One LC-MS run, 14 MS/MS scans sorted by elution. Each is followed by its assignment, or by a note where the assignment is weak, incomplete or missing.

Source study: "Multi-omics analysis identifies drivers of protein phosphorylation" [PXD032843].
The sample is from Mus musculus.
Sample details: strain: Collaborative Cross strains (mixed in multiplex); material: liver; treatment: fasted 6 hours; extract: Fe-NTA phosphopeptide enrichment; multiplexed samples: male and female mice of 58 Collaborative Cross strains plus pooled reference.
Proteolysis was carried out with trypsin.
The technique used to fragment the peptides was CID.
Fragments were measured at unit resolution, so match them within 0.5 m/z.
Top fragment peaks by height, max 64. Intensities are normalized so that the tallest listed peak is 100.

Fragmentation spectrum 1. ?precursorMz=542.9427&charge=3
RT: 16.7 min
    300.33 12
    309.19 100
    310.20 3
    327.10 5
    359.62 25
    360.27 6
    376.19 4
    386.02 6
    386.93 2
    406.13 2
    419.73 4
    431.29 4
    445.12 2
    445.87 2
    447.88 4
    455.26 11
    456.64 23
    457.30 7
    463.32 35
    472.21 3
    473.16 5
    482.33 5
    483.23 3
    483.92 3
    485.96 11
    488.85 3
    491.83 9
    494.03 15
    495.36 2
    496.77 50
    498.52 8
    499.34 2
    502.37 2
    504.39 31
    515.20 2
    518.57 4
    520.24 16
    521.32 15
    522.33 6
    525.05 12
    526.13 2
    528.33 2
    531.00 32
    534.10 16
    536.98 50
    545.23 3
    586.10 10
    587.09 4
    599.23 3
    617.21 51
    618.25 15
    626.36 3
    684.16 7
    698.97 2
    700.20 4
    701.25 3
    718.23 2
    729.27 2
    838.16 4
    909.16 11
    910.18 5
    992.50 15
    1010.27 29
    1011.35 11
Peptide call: [TMT6plex]-GSET[Phospho]PGATPGSK[TMT6plex] (tentative) or [TMT6plex]-GS[Phospho]ETPGATPGSK[TMT6plex] (tentative)
Same sequence; the site is what is uncertain.
Protein: Splicing factor 3B subunit 1 (Sf3b1, Q99NB9); Measured neutral mass: 1625.806 Da
Peak identities under the best match:
| m/z | ion |
|---|---|
| 309.19 | y4++ |
| 359.62 | y5++ |
| 376.19 | y1+ |
| 406.13 | b7-H3PO4++ |
| 455.26 | b7++ |
| 456.64 | b8-H3PO4++ |
| 463.32 | y2+ |
| 472.21 | y8++ |
| 496.77 | b8-H2O++ |
| 520.24 | y3+ |
| 534.10 | b10-H3PO4++ |
| 536.98 | precursor-H2O+++ |
| 586.10 | b4-H3PO4+ |
| 587.09 | b4-H3PO4+ 13C |
| 599.23 | y4-H2O+ |
| 617.21 | y4+ |
| 618.25 | y4+ 13C |
| 684.16 | b4+ |
| 718.23 | y5+ |
| 838.16 | b6+ |
| 909.16 | b7+ |
| 910.18 | b7+ 13C |
| 1010.27 | b8+ |
| 1011.35 | b8+ 13C |

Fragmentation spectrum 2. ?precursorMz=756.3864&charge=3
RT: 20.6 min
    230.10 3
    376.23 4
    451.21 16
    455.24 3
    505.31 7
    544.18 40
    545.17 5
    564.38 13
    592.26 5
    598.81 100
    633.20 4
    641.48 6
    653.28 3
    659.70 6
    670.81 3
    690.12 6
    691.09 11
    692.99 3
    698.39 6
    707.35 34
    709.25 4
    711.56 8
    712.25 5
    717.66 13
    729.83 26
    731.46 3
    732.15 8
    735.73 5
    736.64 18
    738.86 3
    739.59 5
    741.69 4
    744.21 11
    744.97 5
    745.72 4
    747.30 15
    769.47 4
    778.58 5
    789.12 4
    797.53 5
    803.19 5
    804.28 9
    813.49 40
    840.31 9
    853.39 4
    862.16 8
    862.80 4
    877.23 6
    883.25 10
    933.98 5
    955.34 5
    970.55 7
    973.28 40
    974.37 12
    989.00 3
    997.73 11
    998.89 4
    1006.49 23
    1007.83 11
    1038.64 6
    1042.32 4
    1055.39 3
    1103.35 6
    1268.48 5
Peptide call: [TMT6plex]-AQDK[TMT6plex]PES[Phospho]PSGSTQIQR (confident)
Mods: a TMT 6/10/11-plex tag on the N-terminus, a TMT 6/10/11-plex tag on K4 and phosphorylation on S7; Monoisotopic mass: 2266.1360 Da; Backbone bonds with an ion: 5 of 15; Protein: Unconventional myosin-IXb (Myo9b, Q9QY06); Measured neutral mass: 2266.137 Da; Stretches of unproven order: A1-K4, P5-E6, P8-S9, S11-R16
Peak identities:
| m/z | ion |
|---|---|
| 451.21 | b4++ |
| 544.18 | y4+ or b3+ |
| 564.38 | b6++ |
| 598.81 | b7-H3PO4++ |
| 691.09 | b9-H3PO4++ |
| 732.15 | y6+ |
| 789.12 | y7+ |
| 813.49 | b12-H3PO4++ or y13-H3PO4++ |
| 877.23 | b13-H3PO4++ |
| 883.25 | b4-H2O+ |
| 933.98 | b14-H3PO4++ |
| 973.28 | y9+ |
| 974.37 | y9+ 13C |
| 997.73 | b15-H3PO4++ |
| 1042.32 | y10-H3PO4+ |
| 1268.48 | y12-H3PO4+ |

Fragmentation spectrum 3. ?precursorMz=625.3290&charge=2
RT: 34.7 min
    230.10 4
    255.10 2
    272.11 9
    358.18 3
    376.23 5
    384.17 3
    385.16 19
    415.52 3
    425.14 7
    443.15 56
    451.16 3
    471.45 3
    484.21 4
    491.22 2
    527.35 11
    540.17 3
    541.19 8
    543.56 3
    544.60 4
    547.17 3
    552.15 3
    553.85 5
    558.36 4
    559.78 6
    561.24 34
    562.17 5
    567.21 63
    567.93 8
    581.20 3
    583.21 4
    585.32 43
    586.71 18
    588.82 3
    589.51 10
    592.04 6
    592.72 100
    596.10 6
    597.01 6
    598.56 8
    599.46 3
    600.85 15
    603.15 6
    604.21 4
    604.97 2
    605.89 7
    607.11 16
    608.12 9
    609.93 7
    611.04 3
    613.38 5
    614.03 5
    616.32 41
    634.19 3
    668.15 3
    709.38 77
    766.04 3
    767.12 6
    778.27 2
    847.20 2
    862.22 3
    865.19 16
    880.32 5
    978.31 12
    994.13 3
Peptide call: [TMT6plex]-GSS[Phospho]PQVLPR (fairly confident) or [TMT6plex]-GS[Phospho]SPQVLPR (doubtful)
Same sequence; the site is what is uncertain.
Mods: a TMT 6/10/11-plex tag on the N-terminus and phosphorylation on S3; Monoisotopic mass: 1248.6430 Da; Backbone bonds with an ion: 4 of 8; Protein: Immunoglobulin superfamily member 11 (Igsf11, P0C673); Measured neutral mass: 1248.643 Da; Stretches of unproven order: G1-S3, P4-Q5, P8-R9
Peak identities under the best match:
| m/z | ion |
|---|---|
| 255.10 | y2-NH3+ |
| 272.11 | y2+ |
| 385.16 | y3+ |
| 443.15 | b3-H3PO4+ |
| 484.21 | y4+ |
| 540.17 | b4-H3PO4+ |
| 541.19 | b3+ |
| 616.32 | precursor-H2O++ |
| 709.38 | y6+ |
| 865.19 | b6+ |
| 978.31 | b7+ |

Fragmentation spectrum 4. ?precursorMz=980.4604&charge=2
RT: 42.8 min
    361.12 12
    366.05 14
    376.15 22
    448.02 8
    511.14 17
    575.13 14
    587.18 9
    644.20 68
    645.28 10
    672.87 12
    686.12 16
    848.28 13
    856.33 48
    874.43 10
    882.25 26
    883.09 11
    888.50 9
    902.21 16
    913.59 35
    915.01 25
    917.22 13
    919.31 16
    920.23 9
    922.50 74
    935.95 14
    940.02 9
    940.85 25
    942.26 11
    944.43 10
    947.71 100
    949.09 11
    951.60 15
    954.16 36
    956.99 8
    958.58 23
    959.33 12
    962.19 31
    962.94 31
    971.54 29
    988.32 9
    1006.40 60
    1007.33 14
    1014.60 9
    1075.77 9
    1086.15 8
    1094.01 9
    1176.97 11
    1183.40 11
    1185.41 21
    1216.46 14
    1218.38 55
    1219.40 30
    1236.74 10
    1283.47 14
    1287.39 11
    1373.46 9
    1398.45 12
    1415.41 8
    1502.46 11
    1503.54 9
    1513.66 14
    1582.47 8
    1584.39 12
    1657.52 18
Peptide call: [TMT6plex]-ESES[Phospho]PDSAAC[Carbamidomethyl]QIK[TMT6plex] (fairly confident)
Mods: a TMT 6/10/11-plex tag on the N-terminus, phosphorylation on S4, carbamidomethylation on C10 and a TMT 6/10/11-plex tag on K13; Monoisotopic mass: 1958.9062 Da; Backbone bonds with an ion: 7 of 12; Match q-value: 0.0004; Protein: InaD-like protein (Patj, Q63ZW7); Measured neutral mass: 1958.906 Da; Stretches of unproven order: E1-E3, P5-D6, C10-I12
Peak identities:
| m/z | ion |
|---|---|
| 376.15 | y1+ |
| 575.13 | b3+ |
| 644.20 | b4-H3PO4+ or y10-H3PO4++ |
| 848.28 | y5+ |
| 856.33 | b6-H3PO4+ |
| 919.31 | y6+ |
| 920.23 | y6+ 13C |
| 954.16 | b6+ |
| 971.54 | precursor-H2O++ |
| 1006.40 | y7+ |
| 1007.33 | y7+ 13C |
| 1183.40 | b9+ |
| 1218.38 | y9+ |
| 1219.40 | y9+ 13C |
| 1287.39 | y10-H3PO4+ |
| 1373.46 | b11-H3PO4+ |
| 1584.39 | b12+ |

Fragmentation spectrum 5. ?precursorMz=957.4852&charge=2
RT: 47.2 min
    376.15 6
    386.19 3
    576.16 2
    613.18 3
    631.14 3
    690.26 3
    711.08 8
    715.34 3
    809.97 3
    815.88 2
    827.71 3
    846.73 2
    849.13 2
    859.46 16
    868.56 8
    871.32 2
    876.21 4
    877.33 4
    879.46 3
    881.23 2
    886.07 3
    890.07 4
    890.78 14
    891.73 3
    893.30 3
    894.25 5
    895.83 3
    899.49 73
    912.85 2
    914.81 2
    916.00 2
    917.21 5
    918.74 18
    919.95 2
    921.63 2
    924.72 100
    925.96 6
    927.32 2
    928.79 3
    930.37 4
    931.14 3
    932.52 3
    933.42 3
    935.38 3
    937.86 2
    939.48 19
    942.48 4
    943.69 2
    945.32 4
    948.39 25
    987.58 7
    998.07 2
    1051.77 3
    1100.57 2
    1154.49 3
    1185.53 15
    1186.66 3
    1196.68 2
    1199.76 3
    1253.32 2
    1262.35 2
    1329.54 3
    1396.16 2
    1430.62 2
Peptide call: [TMT6plex]-S[Phospho]STGSPTSPINAEK[TMT6plex] (tentative) or [TMT6plex]-SS[Phospho]TGSPTSPINAEK[TMT6plex] (doubtful) or [TMT6plex]-SSTGS[Phospho]PTSPINAEK[TMT6plex] (doubtful)
Same sequence; the site is what is uncertain.
Measured neutral mass: 1912.956 Da
Peak identities under the best match:
| m/z | ion |
|---|---|
| 376.15 | y1+ |
| 386.19 | b2-H3PO4+ |
| 576.16 | y3+ |
| 631.14 | b5-H3PO4+ |
| 690.26 | y4+ |
| 711.08 | b5-H2O+ |
| 927.32 | b7+ |
| 948.39 | precursor-H2O++ |
| 987.58 | y7+ |
| 1185.53 | y9+ |
| 1186.66 | y9+ 13C |
| 1329.54 | y11+ |
| 1430.62 | y12+ |

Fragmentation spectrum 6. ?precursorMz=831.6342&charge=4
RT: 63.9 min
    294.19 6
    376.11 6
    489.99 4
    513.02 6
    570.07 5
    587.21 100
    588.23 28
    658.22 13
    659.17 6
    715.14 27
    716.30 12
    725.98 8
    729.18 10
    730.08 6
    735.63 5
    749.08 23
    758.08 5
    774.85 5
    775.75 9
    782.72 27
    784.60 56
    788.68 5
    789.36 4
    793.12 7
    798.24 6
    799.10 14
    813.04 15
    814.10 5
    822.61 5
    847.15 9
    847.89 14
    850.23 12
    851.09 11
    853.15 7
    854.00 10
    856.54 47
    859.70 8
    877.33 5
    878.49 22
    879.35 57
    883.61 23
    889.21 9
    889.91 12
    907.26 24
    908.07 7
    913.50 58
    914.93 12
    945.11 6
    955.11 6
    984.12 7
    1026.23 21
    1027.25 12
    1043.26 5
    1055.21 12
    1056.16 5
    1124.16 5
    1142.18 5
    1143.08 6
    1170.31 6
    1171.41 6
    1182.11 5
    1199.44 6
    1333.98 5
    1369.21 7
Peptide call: [TMT6plex]-GS[Phospho]FNPGDASGPEAAGSPPEEGGTSEAAPNK[TMT6plex] (fairly confident) or [TMT6plex]-GSFNPGDAS[Phospho]GPEAAGSPPEEGGTSEAAPNK[TMT6plex] (doubtful)
Same sequence; the site is what is uncertain.
Mods: a TMT 6/10/11-plex tag on the N-terminus, phosphorylation on S2 and a TMT 6/10/11-plex tag on K30; Monoisotopic mass: 3322.5033 Da; Backbone bonds with an ion: 13 of 29; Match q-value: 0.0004; Protein: Rho GTPase-activating protein 45 (Arhgap45, Q3TBD2); Measured neutral mass: 3322.508 Da; Stretches of unproven order: G1-N4, P5-D7, P11-A13, P17-E25, P28-N29
Peak identities under the best match:
| m/z | ion |
|---|---|
| 294.19 | y3++ |
| 376.11 | y1+ |
| 587.21 | y3+ |
| 588.23 | y3+ 13C |
| 658.22 | y4+ |
| 659.17 | y4+ 13C |
| 715.14 | b4+ |
| 716.30 | b4+ 13C |
| 729.18 | y5+ |
| 730.08 | y5+ 13C |
| 813.04 | b15++ |
| 847.15 | b16-H2O++ |
| 850.23 | y15++ |
| 856.54 | b16++ |
| 879.35 | y16++ |
| 914.93 | y17++ |
| 984.12 | b7+ |
| 1055.21 | b8+ |
| 1056.16 | b8+ 13C |
| 1142.18 | b9+ |
| 1170.31 | y23++ |
| 1199.44 | b10+ |

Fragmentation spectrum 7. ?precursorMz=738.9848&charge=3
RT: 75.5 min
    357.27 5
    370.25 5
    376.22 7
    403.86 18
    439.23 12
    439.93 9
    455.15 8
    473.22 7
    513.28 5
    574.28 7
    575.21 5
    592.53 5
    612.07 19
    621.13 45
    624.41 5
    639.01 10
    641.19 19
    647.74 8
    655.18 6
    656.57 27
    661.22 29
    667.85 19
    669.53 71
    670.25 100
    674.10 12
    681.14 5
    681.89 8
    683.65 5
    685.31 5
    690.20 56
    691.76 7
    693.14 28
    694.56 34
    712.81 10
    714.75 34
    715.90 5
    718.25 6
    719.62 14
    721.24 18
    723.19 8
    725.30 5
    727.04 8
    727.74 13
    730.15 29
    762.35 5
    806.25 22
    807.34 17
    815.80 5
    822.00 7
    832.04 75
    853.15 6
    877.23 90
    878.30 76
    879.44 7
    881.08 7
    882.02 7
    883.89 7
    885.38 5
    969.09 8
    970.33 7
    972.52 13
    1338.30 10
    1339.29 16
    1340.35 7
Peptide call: [TMT6plex]-GGDYALAPGSQSS[Phospho]EMS[Phospho]LR (tentative) or [TMT6plex]-GGDYALAPGSQS[Phospho]SEMS[Phospho]LR (doubtful) or [TMT6plex]-GGDYALAPGS[Phospho]QSSEMS[Phospho]LR (doubtful)
Same sequence; the site is what is uncertain.
Measured neutral mass: 2213.933 Da
Peak identities under the best match:
| m/z | ion |
|---|---|
| 357.27 | y3-H3PO4+ |
| 403.86 | b6++ |
| 439.23 | b7++ |
| 455.15 | y3+ |
| 592.53 | y9++ |
| 612.07 | y10-H2O++ |
| 621.13 | y10++ |
| 661.22 | y11-NH3++ or y11-H2O++ |
| 669.53 | y11++ |
| 693.14 | b5+ |
| 712.81 | y13-H3PO4++ |
| 806.25 | b6+ |
| 832.04 | b15-H3PO4++ |
| 877.23 | b7+ |
| 882.02 | y6+ |
| 969.09 | y7+ |
| 1338.30 | y11+ |

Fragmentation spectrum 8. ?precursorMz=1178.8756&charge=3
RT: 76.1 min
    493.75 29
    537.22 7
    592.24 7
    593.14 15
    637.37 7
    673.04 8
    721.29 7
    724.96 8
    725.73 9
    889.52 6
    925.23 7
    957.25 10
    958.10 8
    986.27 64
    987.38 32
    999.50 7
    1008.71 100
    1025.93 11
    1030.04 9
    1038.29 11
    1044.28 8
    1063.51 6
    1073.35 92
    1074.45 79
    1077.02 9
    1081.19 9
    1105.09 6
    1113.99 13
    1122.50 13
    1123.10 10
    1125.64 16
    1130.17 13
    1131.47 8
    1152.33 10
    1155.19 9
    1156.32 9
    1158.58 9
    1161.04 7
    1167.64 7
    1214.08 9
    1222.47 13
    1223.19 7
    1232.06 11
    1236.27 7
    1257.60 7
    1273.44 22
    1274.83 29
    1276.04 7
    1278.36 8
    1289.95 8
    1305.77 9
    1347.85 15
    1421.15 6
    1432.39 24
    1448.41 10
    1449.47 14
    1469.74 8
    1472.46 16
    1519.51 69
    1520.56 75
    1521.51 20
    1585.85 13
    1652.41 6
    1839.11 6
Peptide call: [TMT6plex]-SPVS[Phospho]NYSEC[Carbamidomethyl]DAPGNSNSSVSISPPAESEK[TMT6plex] (tentative) or [TMT6plex]-SPVSNY[Phospho]SEC[Carbamidomethyl]DAPGNSNSSVSISPPAESEK[TMT6plex] (doubtful) or [TMT6plex]-SPVSNYS[Phospho]EC[Carbamidomethyl]DAPGNSNSSVSISPPAESEK[TMT6plex] (doubtful) or [TMT6plex]-S[Phospho]PVSNYSEC[Carbamidomethyl]DAPGNSNSSVSISPPAESEK[TMT6plex] (doubtful)
Same sequence; the site is what is uncertain.
Protein: MKIAA3013 protein (Scaf11, Q6ZPE9); Measured neutral mass: 3533.605 Da
Peak identities under the best match:
| m/z | ion |
|---|---|
| 493.75 | y7++ |
| 537.22 | y8++ |
| 592.24 | y3+ |
| 637.37 | y10++ |
| 721.29 | y4+ |
| 889.52 | y6+ |
| 957.25 | b6+ |
| 958.10 | b6+ 13C |
| 986.27 | y7+ |
| 987.38 | y7+ 13C |
| 999.50 | y18-H2O++ |
| 1008.71 | y18++ |
| 1038.29 | b17++ |
| 1044.28 | b7+ |
| 1073.35 | y8+ |
| 1074.45 | y8+ 13C |
| 1122.50 | b19-H2O++ |
| 1125.64 | b20-H3PO4++ |
| 1131.47 | b19++ |
| 1155.19 | b8-H2O+ |
| 1156.32 | b8-NH3+ |
| 1222.47 | b21-H2O++ |
| 1273.44 | y10+ |
| 1274.83 | b22++ or b23-H3PO4++ |
| 1289.95 | y23++ |
| 1448.41 | b10+ |
| 1472.46 | b26++ |
| 1519.51 | b11+ |
| 1520.56 | b11+ 13C |

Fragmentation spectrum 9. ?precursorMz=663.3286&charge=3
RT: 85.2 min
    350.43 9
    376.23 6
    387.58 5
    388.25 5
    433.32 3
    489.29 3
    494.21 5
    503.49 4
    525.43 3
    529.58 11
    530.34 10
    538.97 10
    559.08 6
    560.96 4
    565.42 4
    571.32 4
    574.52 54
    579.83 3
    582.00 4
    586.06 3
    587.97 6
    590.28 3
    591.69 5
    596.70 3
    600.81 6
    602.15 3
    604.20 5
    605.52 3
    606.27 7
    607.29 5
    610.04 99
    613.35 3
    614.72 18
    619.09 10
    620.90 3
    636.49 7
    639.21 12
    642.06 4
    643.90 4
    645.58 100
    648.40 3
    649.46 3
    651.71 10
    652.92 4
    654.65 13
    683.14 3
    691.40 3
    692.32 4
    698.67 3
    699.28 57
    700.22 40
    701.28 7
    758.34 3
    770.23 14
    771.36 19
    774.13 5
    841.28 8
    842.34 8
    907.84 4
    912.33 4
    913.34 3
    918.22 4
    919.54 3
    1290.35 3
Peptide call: [TMT6plex]-S[Phospho]SSAEFSAAAAPGSALVR (doubtful) or [TMT6plex]-SS[Phospho]SAEFSAAAAPGSALVR (doubtful) or [TMT6plex]-SSS[Phospho]AEFSAAAAPGSALVR (doubtful) or [TMT6plex]-SSSAEFS[Phospho]AAAAPGSALVR (doubtful)
Same sequence; the site is what is uncertain.
Protein: Zinc finger FYVE domain-containing protein 26 (Zfyve26, Q5DU37); Measured neutral mass: 1986.964 Da
Peak identities under the best match:
| m/z | ion |
|---|---|
| 350.43 | y7++ |
| 538.97 | b8++ |
| 574.52 | b9++ |
| 602.15 | y6+ |
| 610.04 | b10++ |
| 642.06 | b4+ |
| 645.58 | b11++ |
| 699.28 | y7+ |
| 770.23 | y8+ |
| 771.36 | b5+ |
| 841.28 | y9+ |
| 912.33 | y10+ |
| 913.34 | y10+ 13C |
| 918.22 | b6+ |

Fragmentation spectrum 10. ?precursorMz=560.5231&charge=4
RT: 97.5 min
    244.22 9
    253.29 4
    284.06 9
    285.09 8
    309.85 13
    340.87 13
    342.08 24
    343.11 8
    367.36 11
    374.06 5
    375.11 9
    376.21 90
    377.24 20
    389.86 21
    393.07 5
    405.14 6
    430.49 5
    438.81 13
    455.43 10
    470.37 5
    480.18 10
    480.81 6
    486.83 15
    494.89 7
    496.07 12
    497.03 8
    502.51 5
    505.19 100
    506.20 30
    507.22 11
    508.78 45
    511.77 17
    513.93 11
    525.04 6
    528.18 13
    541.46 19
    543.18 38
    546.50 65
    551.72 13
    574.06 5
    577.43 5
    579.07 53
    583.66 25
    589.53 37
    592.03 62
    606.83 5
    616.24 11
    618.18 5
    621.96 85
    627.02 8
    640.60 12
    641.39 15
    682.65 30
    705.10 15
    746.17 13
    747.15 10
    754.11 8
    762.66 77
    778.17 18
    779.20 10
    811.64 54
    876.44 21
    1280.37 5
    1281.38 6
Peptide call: [TMT6plex]-SQS[Phospho]PS[Phospho]PPPLPEDLEK[TMT6plex] (tentative) or [TMT6plex]-S[Phospho]QS[Phospho]PSPPPLPEDLEK[TMT6plex] (doubtful) or [TMT6plex]-S[Phospho]QSPS[Phospho]PPPLPEDLEK[TMT6plex] (doubtful)
Same sequence; the site is what is uncertain.
Protein: Apoptotic chromatin condensation inducer in the nucleus (Acin1, Q9JIX8); Measured neutral mass: 2238.063 Da
Peak identities under the best match:
| m/z | ion |
|---|---|
| 253.29 | y2++ |
| 309.85 | y3++ |
| 367.36 | y4++ |
| 376.21 | y1+ |
| 377.24 | y1+ 13C |
| 480.18 | y6++ |
| 486.83 | b7-H3PO4++ |
| 505.19 | y2+ |
| 506.20 | y2+ 13C |
| 592.03 | b9-H3PO4++ |
| 618.18 | y3+ |
| 640.60 | b10-H3PO4++ or b9++ |
| 682.65 | y10++ |
| 705.10 | b11-H3PO4++ |
| 754.11 | b11++ |
| 762.66 | b12-H3PO4++ |
| 778.17 | b5-H3PO4+ |
| 779.20 | b5-H3PO4+ 13C |
| 811.64 | b12++ |
| 876.44 | b5+ |
| 1280.37 | b9+ |

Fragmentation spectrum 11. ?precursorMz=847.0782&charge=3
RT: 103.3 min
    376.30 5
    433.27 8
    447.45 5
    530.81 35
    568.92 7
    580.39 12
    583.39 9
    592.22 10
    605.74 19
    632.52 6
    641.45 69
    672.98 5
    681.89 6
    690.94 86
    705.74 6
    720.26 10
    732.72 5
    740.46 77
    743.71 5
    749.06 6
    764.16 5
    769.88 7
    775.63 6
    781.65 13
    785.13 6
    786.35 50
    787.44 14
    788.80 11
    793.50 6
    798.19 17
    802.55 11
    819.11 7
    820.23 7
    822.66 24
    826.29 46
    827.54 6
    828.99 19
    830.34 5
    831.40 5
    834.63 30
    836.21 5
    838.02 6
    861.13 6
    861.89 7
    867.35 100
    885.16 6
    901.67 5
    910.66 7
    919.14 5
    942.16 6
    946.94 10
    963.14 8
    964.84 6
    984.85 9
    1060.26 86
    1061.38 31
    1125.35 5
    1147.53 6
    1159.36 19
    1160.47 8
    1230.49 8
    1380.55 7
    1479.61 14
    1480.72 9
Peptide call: [TMT6plex]-SIS[Phospho]SSNPDLAVVPGSVDDEVSR (doubtful) or [TMT6plex]-SISS[Phospho]SNPDLAVVPGSVDDEVSR (doubtful) or [TMT6plex]-S[Phospho]ISSSNPDLAVVPGSVDDEVSR (doubtful) or [TMT6plex]-SISSS[Phospho]NPDLAVVPGSVDDEVSR (doubtful)
Same sequence; the site is what is uncertain.
Measured neutral mass: 2538.213 Da
Peak identities under the best match:
| m/z | ion |
|---|---|
| 530.81 | y10++ |
| 580.39 | y11++ |
| 592.22 | b10-H3PO4++ |
| 605.74 | b9++ |
| 641.45 | b10++ or b11-H3PO4++ |
| 681.89 | b11-H2O++ |
| 690.94 | b11++ |
| 720.26 | y6+ |
| 740.46 | b12++ |
| 788.80 | b13++ |
| 867.35 | b6-H2O+ |
| 1060.26 | y10+ |
| 1061.38 | y10+ 13C |
| 1159.36 | y11+ |
| 1160.47 | y11+ 13C |
| 1380.55 | b11+ |
| 1479.61 | b12+ |
| 1480.72 | b12+ 13C |

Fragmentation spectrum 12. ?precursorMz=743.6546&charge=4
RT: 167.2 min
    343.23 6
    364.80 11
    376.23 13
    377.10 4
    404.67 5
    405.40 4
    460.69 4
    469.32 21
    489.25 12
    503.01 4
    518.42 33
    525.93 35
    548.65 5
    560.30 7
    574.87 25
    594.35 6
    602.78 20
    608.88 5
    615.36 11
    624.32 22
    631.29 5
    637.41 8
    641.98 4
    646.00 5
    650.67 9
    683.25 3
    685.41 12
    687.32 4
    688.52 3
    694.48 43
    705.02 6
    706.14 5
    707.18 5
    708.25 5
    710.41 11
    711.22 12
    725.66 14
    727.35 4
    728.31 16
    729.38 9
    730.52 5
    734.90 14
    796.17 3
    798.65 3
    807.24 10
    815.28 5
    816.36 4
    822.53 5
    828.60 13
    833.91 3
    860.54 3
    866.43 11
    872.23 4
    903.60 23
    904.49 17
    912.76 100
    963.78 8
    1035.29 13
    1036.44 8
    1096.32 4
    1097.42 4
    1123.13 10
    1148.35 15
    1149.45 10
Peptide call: [TMT6plex]-LPS[Phospho]QGNELPNPSVVLSTNSPAALK[TMT6plex] (confident)
Mods: a TMT 6/10/11-plex tag on the N-terminus, phosphorylation on S3 and a TMT 6/10/11-plex tag on K24; Monoisotopic mass: 2970.5833 Da; Backbone bonds with an ion: 10 of 23; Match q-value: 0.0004; Protein: Rho guanine nucleotide exchange factor 26 (Arhgef26, D3YYY8); Measured neutral mass: 2970.589 Da; Stretches of unproven order: P2-E7, P9-N10, P11-N18
Peak identities:
| m/z | ion |
|---|---|
| 343.23 | b1+ |
| 364.80 | y5++ |
| 376.23 | y1+ |
| 377.10 | y1+ 13C |
| 489.25 | y2+ |
| 518.42 | b7++ |
| 560.30 | y3+ |
| 631.29 | y4+ |
| 707.18 | a4+ |
| 710.41 | y5-H2O+ |
| 711.22 | y5-NH3+ |
| 728.31 | y5+ |
| 729.38 | y5+ 13C |
| 807.24 | y14++ |
| 815.28 | y6+ |
| 822.53 | b14-H3PO4++ |
| 903.60 | y16-H2O++ |
| 912.76 | y16++ |
| 1035.29 | b7+ |
| 1036.44 | b7+ 13C |
| 1148.35 | b8+ |
| 1149.45 | b8+ 13C |

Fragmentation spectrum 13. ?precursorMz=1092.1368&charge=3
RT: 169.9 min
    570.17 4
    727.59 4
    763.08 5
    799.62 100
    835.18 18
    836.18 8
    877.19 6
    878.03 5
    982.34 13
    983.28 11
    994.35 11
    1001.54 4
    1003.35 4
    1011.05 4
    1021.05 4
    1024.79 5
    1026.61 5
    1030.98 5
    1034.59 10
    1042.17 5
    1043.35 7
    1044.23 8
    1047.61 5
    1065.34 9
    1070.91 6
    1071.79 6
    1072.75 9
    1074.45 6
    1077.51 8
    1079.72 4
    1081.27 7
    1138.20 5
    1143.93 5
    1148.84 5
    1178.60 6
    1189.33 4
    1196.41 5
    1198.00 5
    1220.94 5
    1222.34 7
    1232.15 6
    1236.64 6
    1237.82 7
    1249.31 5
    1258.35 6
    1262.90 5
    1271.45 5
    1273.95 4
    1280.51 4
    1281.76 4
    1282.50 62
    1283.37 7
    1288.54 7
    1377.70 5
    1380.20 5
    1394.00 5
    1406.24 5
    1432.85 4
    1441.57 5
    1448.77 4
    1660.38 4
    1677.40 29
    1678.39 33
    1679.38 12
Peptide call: [Acetyl]-MEDSMDM[Oxidation]DMS[Phospho]PLRPQNYLFGC[Carbamidomethyl]ELK[TMT6plex] (doubtful) or [Acetyl]-MEDSM[Oxidation]DMDMS[Phospho]PLRPQNYLFGC[Carbamidomethyl]ELK[TMT6plex] (doubtful) or [Acetyl]-MEDSMDMDM[Oxidation]S[Phospho]PLRPQNYLFGC[Carbamidomethyl]ELK[TMT6plex] (doubtful) or [Acetyl]-M[Oxidation]EDSMDMDMS[Phospho]PLRPQNYLFGC[Carbamidomethyl]ELK[TMT6plex] (doubtful)
Same sequence; the site is what is uncertain.
Protein: Nucleophosmin (Npm1, Q61937); Measured neutral mass: 3273.389 Da
Peak identities under the best match:
| m/z | ion |
|---|---|
| 799.62 | y11++ |
| 835.18 | y5+ |
| 836.18 | y5+ 13C |
| 982.34 | y6+ |
| 1034.59 | y23+++ |
| 1077.51 | y7-H2O+ |
| 1677.40 | b13+ |
| 1678.39 | b13+ 13C |

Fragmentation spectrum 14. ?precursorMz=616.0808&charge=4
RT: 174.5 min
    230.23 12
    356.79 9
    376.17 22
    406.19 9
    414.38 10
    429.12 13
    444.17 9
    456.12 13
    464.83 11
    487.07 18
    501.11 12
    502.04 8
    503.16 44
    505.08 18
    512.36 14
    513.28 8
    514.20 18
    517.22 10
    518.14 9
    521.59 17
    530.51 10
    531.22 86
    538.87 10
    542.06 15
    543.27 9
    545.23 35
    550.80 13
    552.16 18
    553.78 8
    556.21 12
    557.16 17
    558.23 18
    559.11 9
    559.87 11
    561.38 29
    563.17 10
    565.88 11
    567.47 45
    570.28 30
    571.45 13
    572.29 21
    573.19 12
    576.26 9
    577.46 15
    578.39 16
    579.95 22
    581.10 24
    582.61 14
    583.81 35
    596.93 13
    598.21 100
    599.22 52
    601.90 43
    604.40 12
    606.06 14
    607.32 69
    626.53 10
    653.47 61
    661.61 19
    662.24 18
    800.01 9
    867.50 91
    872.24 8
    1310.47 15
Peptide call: [TMT6plex]-TIS[Phospho]AQDTLAYATALLNEK[TMT6plex] (leaning) or [TMT6plex]-T[Phospho]ISAQDTLAYATALLNEK[TMT6plex] (doubtful)
Same sequence; the site is what is uncertain.
Protein: Ubiquitin carboxyl-terminal hydrolase 24 (Usp24, B1AY13); Measured neutral mass: 2460.294 Da
Peak identities under the best match:
| m/z | ion |
|---|---|
| 376.17 | y1+ |
| 444.17 | b2+ |
| 545.23 | y8++ |
| 557.16 | b9-H3PO4++ |
| 596.93 | b9-H2O++ |
| 606.06 | b9++ |
| 626.53 | y9++ |
| 662.24 | y10++ |
| 800.01 | b13-H2O++ |